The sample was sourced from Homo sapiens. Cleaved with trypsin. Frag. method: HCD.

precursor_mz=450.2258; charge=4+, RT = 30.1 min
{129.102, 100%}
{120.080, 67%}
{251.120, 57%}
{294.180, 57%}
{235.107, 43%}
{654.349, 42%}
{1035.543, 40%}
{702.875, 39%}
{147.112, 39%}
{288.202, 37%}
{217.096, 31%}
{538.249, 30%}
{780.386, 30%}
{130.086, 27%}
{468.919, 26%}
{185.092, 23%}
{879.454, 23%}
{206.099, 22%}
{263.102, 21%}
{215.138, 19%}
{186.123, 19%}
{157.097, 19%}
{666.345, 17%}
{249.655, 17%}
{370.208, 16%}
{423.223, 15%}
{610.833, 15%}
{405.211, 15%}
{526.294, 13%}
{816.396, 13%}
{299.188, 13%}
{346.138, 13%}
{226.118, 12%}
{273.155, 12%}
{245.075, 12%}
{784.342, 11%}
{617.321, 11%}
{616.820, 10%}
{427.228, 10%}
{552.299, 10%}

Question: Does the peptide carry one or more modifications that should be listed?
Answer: The answer is no.

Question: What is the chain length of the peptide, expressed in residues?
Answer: The peptide is 16 residues long.

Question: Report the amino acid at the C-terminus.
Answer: Lysine [K].

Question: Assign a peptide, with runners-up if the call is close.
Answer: MFDPSGKGVVNKDEFK
Assignment confidence: 0.99
Other candidates: n/a

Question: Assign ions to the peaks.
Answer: 147.112 y1, 294.180 y2, 423.223 y3, 538.249 y4, 666.345 y5, 780.386 y6, 879.454 y7, 1035.543 y9, 610.833 y11²⁺, 654.349 y12²⁺, 702.875 y13²⁺, 468.919 y13³⁺, 129.102 y1-H2O, 130.086 y1-NH3, 405.211 y3-H2O, 251.120 a2, 157.097 GV internal, 185.092 PS internal, 186.123 GK internal, 235.107 FD-CO internal, 245.075 DE internal, 263.102 FD internal, 273.155 SGK internal, 370.208 PSGK internal, 427.228 PSGKG internal, 526.294 PSGKGV internal, 120.080 F immonium

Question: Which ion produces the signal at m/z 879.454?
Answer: The ion at m/z 879.454 is y7, corresponding to the last 7 residues (VNKDEFK), charge 1+.

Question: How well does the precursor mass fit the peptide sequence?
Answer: Using the theoretical m/z of 450.2265, one obtains an error of -1.5 ppm.

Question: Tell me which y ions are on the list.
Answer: y1, y2, y3, y4, y5, y6, y7, y9, y11, y12 and y13.